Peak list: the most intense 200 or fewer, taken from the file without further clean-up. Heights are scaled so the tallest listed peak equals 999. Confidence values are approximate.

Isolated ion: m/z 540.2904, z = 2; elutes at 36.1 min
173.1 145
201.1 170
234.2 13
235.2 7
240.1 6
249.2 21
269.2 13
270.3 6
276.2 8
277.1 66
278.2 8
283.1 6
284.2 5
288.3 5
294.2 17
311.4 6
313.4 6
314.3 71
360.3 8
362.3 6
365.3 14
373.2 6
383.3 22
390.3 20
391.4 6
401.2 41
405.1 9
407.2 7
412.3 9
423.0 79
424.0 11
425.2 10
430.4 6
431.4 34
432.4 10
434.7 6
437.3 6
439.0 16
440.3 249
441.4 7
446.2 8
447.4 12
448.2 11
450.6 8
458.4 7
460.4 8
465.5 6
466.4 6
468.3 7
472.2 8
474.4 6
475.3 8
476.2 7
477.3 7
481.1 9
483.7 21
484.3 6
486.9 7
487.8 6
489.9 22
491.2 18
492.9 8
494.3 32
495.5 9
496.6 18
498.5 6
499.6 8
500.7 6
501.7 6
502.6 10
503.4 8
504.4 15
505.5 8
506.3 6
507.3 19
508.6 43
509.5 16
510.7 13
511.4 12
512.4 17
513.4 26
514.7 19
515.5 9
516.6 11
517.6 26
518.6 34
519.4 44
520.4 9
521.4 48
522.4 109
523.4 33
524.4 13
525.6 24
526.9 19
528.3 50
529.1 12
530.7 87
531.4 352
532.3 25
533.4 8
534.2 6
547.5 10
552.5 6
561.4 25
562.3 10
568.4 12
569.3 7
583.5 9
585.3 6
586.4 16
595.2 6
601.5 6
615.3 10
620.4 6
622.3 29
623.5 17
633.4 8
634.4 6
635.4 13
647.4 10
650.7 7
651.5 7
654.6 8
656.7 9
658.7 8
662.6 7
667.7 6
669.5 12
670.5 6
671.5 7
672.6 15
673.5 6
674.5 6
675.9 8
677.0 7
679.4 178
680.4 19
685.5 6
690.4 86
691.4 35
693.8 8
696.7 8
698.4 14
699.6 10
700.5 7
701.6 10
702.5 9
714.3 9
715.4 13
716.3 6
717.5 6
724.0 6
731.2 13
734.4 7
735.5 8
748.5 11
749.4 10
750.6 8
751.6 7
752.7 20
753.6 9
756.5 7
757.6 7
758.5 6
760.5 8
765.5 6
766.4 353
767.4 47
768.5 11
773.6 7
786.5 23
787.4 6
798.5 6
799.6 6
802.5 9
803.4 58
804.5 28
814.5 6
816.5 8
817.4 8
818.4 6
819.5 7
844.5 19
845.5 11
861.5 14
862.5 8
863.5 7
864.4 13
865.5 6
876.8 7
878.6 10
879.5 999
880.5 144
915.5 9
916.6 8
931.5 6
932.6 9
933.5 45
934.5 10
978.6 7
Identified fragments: y4 (494.3), y5 +Q (622.3), y6 +G (679.4), y7 +S (766.4), y8 +L (879.5), y9(2+) +V (489.9), b2 +TV (201.1), b3 +L (314.3), b4 +S (401.2), b8 (786.5), b9 +F (933.5), y2-NH3 (277.1), b4-H2O (383.3), a2 (173.1), b5-H2O or y8(2+) (440.3), p-H2O(2+) (531.4), y4 M+1 (495.5), y6 M+1 (680.4), y7 M+1 (767.4), b8 M+1 (787.4), y8 M+1 (880.5), b9 M+1 (934.5)
What it could be: {"TVLSGQEAFK": 0.99}
PTMs: none
Chemical formula: C48H78N12O16
Calculated monoisotopic mass: 1078.5659 Da
Error: +0.3 ppm
Intensity explained: 56%
Source protein: Alanine--tRNA ligase (alaS, Q18BE7)
Location: 383-392
Protein's organism: Clostridioides difficile
Precursor neutral mass: 1078.566 Da
Residues the ladder does not order: E7-A8

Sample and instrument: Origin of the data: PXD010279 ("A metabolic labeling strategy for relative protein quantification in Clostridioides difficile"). Species sampled: Clostridioides difficile 630. Experimental condition: strain: 630Δerm; material: cells; extract: cytosolic protein fraction; medium: brain heart infusion (BHI) complex medium; time: late exponential phase; internal standard: 15N-labelled cells grown on 15N-CDCM. Enzyme used for proteolysis: trypsin. Spectra from LTQ Orbitrap Velos, fragmentation method CID. Fragment tolerance: 0.5 m/z.